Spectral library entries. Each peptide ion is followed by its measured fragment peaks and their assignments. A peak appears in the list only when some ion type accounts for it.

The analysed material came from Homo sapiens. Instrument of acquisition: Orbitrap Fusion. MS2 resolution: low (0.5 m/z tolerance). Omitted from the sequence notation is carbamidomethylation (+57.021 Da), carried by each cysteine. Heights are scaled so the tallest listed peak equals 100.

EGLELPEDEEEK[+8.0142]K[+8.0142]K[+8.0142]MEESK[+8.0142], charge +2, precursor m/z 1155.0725
187.02   19 [b2]
242.16   11 [y2]
282.09   13 [b3-H2O]
300.13   32 [b3]
353.10   8 [y3-H2O]
371.15   8 [y3]
411.16   24 [b4-H2O]
412.13   8 [b4-H2O M+1]
429.16   38 [b4]
430.18   11 [b4 M+1]
500.19   8 [y4]
514.16   14 [a5]
542.20   9 [b5]
631.28   13 [y5]
767.42   15 [y6]
768.32   9 [b7]
865.31   9 [b8-H2O]
884.57   100 [y14²⁺]
903.44   17 [y7]
941.16   38 [y15²⁺]
1005.75   10 [y16²⁺]
1039.51   18 [y8]
1090.73   12 [y18²⁺]
1146.28   71 [prec-H2O²⁺]
1168.63   12 [y9]
1297.62   9 [y10]
1426.64   14 [y11]
1427.62   8 [y11 M+1]
1541.70   11 [y12]
1749.77   7 [y14-H2O]
1750.72   8 [y14-NH3]
1767.74   64 [y14]
1768.74   59 [y14 M+1]
Chance of being right: 99%